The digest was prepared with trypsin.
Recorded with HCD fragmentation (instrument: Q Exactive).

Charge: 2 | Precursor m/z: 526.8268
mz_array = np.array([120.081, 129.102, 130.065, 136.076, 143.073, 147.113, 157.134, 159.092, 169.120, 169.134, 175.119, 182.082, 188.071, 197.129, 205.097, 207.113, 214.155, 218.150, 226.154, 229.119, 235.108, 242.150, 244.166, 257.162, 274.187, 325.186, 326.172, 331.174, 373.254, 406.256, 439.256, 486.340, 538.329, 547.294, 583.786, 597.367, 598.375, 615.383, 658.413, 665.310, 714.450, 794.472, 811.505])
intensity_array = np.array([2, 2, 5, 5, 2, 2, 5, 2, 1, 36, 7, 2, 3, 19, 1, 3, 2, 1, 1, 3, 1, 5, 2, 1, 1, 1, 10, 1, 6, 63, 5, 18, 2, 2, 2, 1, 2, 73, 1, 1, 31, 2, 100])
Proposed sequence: AGIPVEIVVR (confidence 99%)
Mods: none
Molecular formula: C48H85N13O13
Precursor mass error: +0.1 ppm
Explained intensity: 88%
Bonds covered: 7 of 9
Stretches of unproven order: A1-I3
Assignments: PV-CO internal = 169.134 | y1 = 175.119 | PV internal = 197.129 | a3 = 214.155 | VE internal = 229.119 | b3 = 242.150 | y2-NH3 = 257.162 | y2 = 274.187 | PVE internal = 326.172 | y3 = 373.254 | y7++ = 406.256 | IPVE internal = 439.256 | y4 = 486.340 | y5-H2O = 597.367 | y5 = 615.383 | y6 = 714.450 | y7-NH3 = 794.472 | y7 = 811.505